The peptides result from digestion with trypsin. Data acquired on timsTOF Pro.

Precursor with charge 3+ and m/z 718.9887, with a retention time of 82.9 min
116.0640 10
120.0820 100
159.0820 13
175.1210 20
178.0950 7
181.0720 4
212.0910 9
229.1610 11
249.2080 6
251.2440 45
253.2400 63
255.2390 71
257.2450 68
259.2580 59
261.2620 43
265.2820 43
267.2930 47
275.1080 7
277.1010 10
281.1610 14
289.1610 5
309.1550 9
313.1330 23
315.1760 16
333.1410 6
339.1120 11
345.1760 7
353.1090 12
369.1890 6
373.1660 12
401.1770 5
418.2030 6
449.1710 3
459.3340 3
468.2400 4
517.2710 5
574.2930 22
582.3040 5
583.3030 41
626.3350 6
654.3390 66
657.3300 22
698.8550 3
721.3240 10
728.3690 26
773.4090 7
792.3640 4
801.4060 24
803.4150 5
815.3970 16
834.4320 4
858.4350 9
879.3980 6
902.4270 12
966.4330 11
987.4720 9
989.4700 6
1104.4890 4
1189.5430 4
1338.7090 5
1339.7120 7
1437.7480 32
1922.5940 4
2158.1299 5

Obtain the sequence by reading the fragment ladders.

In neutral form, the 3+ precursor at m/z 718.9887 has a mass of 2153.944 Da.

The y-ion series, read from the C-terminus, with a start of 19.018 (water plus a proton):
y1 175.1210: +156.1032 = R
y2 289.1610: +114.0400 = N
y3 418.2030: +129.0420 = E
y4 517.2710: +99.0680 = V
y5 574.2930: +57.0220 = G
y6 721.3240: +147.0310 = M(+15.99)
y7 792.3640: +71.0400 = A
y8 879.3980: +87.0340 = S
y9 966.4330: +87.0350 = S
Remainder from the last y ion to MH+: 1188.52 = residues left unassigned

b ladder from the N-terminus, baseline proton = 1.007:
b2 583.3030: +582.2957 = perhaps D + Y, or M + M(+15.99), after taking off the terminal +304.21 (order unknown)
b3 654.3390: +71.0360 = A
b4 801.4060: +147.0670 = F
b5 858.4350: +57.0290 = G
b6 987.4720: +129.0370 = E

Joining the ladders at b 987.4720 and y 966.4330: 202.05 = perhaps D + S (order unknown)

What the steps support is [gap 582.2957]AFGE[gap 202.05]SSAM(+15.99)GVENR; they leave the rest open.

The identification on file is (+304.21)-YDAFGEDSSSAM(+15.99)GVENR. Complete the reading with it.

Gap 582.2957 -> (+304.21)-YD (582.297)
Gap 202.05 -> DS (202.059)
Its calculated mass is 2153.950 Da, and the precursor gives 2153.944.

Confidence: very high, 99%
Ion assignments:
| m/z | ion |
|---|---|
| 120.0820 | Imm-F |
| 654.3390 | b3 |
| 583.3030 | b2 |
| 728.3690 | y7-64 |
| 801.4060 | b4 |
| 574.2930 | y5 |
| 657.3300 | y6-64 |
| 175.1210 | y1 |
| 815.3970 | y8-64 |
| 902.4270 | y9-64 |
| 966.4330 | y9 |
| 721.3240 | y6 |
| 858.4350 | b5 |
| 987.4720 | b6 |
| 773.4090 | a4 |
| 418.2030 | y3 |
| 879.3980 | y8 |
| 333.1410 | int. SSSA |
| 517.2710 | y4 |
| 401.1770 | y3-17 |
| 289.1610 | y2 |
| 792.3640 | y7 |
| 1104.4890 | y11-64 |